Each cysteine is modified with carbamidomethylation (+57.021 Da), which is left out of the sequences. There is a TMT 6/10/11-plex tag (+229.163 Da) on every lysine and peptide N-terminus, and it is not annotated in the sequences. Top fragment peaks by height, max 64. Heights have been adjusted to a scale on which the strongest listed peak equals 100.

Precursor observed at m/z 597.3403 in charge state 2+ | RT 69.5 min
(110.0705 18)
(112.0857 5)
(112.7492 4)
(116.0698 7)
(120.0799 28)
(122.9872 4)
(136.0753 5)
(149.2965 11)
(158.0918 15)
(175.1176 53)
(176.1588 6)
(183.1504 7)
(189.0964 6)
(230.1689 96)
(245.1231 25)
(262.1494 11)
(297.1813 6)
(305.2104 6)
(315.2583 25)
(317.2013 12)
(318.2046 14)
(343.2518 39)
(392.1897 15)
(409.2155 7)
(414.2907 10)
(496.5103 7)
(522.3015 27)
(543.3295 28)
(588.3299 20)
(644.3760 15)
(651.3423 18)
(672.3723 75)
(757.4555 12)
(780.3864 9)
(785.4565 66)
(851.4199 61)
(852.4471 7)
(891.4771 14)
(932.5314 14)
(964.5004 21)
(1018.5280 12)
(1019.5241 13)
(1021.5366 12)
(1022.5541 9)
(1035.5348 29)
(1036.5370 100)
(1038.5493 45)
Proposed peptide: IAEELFSR
P(correct): 0.99
Modifications: only the fixed ones | Monoisotopic mass: 1192.6655 Da | Bond coverage: 7 of 7 | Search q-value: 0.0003 | Source protein: AMP deaminase 2 (Ampd2, Q9DBT5) | Taxon: Mus musculus | Neutral mass: 1192.666 Da | Termini: one end was not made by the enzyme | Order not fixed by the main ion series: none
Peaks accounted for: 230.1689 intact tag | 672.3723 b(4) | 785.4565 b(5) | 851.4199 y(7) | 175.1176 y(1) | 343.2518 b(1) | 120.0799 Imm-F | 543.3295 b(3) | 522.3015 y(4) | 245.1231 y(2)-NH3 | 315.2583 a(1) | 588.3299 prec-H2O++ | 651.3423 y(5) | 158.0918 y(1)-NH3 | 644.3760 a(4) | 392.1897 y(3)-NH3 | 932.5314 b(6) | 262.1494 y(2) | 414.2907 b(2) | 780.3864 y(6) | 409.2155 y(3) | 112.0857 Imm-R-NH3

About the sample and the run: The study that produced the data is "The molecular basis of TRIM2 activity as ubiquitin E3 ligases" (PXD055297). Species listed for the study: Homo sapiens and Mus musculus. Sample conditions: method: TMT isobaric labelling, high pH reversed-phase fractionation, nanoLC-MS/MS DDA; fraction: fraction 11. The peptides come from proteins digested with trypsin. Acquired with HCD fragmentation.